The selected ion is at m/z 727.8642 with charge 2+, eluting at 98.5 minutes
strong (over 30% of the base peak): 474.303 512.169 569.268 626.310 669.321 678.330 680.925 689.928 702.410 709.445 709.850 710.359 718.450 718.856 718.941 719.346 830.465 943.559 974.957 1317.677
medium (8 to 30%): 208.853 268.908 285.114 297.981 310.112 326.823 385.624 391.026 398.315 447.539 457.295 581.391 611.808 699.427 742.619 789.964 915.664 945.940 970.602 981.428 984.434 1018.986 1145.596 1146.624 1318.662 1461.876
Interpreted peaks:
474.30  y4
702.41  y6
830.47  y7
943.56  y8
1145.60  y10
1317.68  y12
310.11  b3
512.17  b5
981.43  b9
569.27  b10^2
669.32  b12^2
718.86  prec-H2O^2
719.35  prec-NH3^2
What it could be:
* HGDSDLQLDRISV (0.99)
Elemental formula: C60H99N19O23 | Precursor mass error: -1.6 ppm | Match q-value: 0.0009 | From protein: Tubulin beta chain (TUBB, P07437) | Precursor neutral mass: 1453.714 Da | Residues the ladder does not order: G2-D3, S4-D5, L8-D9, I11-S12

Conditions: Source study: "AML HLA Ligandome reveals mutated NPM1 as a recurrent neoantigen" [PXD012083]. Species: Homo sapiens. No protease was added before measurement. The data were collected using CID fragmentation.